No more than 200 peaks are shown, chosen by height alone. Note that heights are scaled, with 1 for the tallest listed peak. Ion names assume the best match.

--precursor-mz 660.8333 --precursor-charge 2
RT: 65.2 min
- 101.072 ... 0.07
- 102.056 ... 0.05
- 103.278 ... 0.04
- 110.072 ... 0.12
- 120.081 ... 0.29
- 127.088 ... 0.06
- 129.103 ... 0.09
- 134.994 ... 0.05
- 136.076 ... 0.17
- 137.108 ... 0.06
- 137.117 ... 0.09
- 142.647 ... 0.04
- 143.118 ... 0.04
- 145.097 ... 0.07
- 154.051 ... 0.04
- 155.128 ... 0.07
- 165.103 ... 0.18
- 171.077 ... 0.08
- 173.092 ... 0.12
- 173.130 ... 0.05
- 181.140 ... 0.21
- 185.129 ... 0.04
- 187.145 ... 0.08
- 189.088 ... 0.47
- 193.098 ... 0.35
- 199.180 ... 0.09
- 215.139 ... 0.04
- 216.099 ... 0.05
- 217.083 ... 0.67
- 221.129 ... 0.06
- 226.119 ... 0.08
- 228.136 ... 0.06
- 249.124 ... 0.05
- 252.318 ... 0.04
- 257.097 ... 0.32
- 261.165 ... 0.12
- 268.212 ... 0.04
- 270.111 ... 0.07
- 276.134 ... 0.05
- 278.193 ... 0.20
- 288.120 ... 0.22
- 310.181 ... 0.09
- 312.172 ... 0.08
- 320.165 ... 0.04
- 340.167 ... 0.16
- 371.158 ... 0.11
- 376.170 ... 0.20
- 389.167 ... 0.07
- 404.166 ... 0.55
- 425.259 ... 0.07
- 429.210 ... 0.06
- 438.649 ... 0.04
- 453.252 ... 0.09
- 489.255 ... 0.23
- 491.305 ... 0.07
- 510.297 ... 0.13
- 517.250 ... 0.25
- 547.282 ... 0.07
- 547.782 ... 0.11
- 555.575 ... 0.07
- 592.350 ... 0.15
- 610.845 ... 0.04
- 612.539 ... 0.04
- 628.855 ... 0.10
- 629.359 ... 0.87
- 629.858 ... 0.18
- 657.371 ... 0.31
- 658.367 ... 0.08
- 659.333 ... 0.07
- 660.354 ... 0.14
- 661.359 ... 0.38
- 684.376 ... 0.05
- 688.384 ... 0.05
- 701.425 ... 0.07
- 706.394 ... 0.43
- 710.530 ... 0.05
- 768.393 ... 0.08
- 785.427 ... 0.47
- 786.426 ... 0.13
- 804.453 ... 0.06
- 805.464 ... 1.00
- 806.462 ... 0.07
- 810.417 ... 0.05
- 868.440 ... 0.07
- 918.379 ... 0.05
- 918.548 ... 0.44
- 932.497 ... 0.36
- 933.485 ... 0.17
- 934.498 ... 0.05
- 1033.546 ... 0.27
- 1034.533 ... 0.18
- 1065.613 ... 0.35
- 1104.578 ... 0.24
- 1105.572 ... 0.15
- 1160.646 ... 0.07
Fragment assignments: 217.083: b2, 189.088: a2, 785.427: y6, 932.497: y7, 657.371: y5, 120.081: imm. F, 1033.546: y8, 1104.578: y9, 288.120: b3, 181.140: y1, 1105.572: y9 isotope, 510.297: y4, 786.426: y6 isotope, 371.158: b4-H2O, 310.181: y2, 768.393: y6-NH3, 270.111: b3-H2O, 389.167: b4, 101.072: imm. Q, 102.056: imm. E
Leading candidate: SEATFQFTVER(+6.02)
Assignment confidence: very strong
Modifications: a heavy SILAC label on R11 | Monoisotopic mass: 1319.6453 Da | Species: Homo sapiens | Precursor neutral mass: 1319.652 Da

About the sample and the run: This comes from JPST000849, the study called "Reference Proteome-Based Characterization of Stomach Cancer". organism=Homo sapiens. Recorded for this sample: strain: SNU-16; material: cells; health: stomach cancer; fraction: fraction 6. Proteins were cut into peptides with trypsin. Run on Q Exactive, fragmented with HCD.